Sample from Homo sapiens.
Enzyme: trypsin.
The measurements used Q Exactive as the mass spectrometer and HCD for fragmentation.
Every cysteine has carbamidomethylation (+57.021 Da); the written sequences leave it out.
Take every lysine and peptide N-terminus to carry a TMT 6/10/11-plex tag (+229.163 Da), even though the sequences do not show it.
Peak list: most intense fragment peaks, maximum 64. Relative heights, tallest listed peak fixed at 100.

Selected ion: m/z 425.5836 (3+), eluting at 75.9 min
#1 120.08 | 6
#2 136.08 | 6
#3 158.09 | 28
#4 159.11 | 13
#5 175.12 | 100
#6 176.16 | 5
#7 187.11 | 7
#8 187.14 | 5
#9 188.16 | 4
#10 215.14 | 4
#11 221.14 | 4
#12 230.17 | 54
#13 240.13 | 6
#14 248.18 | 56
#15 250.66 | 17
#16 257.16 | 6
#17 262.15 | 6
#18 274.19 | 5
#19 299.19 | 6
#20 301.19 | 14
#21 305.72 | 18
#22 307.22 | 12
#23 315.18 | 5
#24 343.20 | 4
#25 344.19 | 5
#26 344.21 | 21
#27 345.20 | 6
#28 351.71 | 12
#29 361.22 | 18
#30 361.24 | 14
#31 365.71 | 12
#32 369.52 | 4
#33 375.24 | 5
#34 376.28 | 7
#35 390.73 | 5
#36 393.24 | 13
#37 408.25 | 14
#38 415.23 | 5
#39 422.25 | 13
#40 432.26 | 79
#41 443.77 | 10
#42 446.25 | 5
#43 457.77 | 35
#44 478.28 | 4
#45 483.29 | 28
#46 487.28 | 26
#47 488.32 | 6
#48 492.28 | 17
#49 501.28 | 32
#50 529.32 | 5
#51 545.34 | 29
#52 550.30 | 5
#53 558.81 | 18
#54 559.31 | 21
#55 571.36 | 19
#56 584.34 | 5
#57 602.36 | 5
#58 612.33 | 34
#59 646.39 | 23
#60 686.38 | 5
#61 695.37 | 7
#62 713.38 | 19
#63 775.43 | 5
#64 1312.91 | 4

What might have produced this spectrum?
NRETIASVR, probability 0.99

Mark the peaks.
* 175.12 = y1
* 432.26 = y4
* 230.17 = whole tag
* 457.77 = b6^2
* 612.33 = b3-NH3
* 501.28 = b7^2
* 545.34 = y5
* 158.09 = y1-NH3
* 483.29 = b2-NH3
* 646.39 = y6
* 344.21 = b1
* 713.38 = b4-NH3
* 361.22 = y3
* 250.66 = b2^2
* 492.28 = b7-H2O^2
* 422.25 = b5^2
* 159.11 = SV-CO internal
* 365.71 = b4^2
* 187.11 = SV internal
* 257.16 = y2-NH3
* 187.14 = TI-CO internal
* 315.18 = b3^2
* 274.19 = y2
* 775.43 = y7
* 344.19 = y3-NH3
* 415.23 = y4-NH3
* 215.14 = TI internal

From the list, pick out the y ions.
y1, y2, y3, y4, y5, y6 and y7.

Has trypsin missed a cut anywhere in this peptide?
Count: 1. Location: after R2.

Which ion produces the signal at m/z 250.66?
m/z 250.66 represents b2^2, namely the first 2 residues (NR), charge 2+.

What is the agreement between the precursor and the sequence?
Theory gives m/z 425.5841; the error is then -1.2 ppm.